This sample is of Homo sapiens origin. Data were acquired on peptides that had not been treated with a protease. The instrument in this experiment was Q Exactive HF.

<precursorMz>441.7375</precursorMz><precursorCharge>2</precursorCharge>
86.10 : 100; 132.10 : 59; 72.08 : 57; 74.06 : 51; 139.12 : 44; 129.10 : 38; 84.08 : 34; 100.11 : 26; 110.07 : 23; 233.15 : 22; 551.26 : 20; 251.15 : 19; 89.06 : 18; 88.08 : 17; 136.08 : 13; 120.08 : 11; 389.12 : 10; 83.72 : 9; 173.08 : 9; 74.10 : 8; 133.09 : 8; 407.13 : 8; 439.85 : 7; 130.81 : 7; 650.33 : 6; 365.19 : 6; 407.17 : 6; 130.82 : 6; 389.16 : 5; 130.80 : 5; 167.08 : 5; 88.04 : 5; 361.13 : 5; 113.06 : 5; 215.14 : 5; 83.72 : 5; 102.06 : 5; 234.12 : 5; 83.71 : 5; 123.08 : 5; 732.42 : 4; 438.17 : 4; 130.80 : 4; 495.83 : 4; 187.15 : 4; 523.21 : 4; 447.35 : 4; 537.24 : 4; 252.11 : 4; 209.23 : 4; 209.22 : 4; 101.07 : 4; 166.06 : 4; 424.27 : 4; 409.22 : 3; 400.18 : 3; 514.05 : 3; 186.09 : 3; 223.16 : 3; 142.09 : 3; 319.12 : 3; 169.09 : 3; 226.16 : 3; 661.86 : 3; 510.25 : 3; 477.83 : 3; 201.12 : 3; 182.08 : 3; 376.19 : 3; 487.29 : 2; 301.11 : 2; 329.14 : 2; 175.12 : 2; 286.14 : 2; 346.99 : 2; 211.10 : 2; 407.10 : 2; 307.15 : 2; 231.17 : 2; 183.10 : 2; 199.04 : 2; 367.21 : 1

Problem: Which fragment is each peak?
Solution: {"y1": 132.10, "y2": 233.15, "b2": 251.15, "b3": 365.19, "b5": 551.26, "b6": 650.33, "b7^2+": 376.19, "y2-H2O": 215.14, "a2": 223.16, "int. NAD": 301.11, "int. NADV": 400.18, "int. HNAD": 438.17, "imm V": 72.08, "imm T": 74.06, "imm L/I": 86.10, "imm D": 88.04, "imm H": 110.07}

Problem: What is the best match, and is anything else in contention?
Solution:
1) IHNADVTL (95%)

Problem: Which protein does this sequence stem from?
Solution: Developmentally-regulated GTP-binding protein 1 (DRG1, Q9Y295), residues 214 to 221.

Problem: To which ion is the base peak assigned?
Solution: m/z: 86.10 | Ion: imm L/I | Description: the immonium ion of leucine or isoleucine

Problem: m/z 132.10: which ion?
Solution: m/z 132.10 is due to y1, that is, the last residue (L), charge 1+.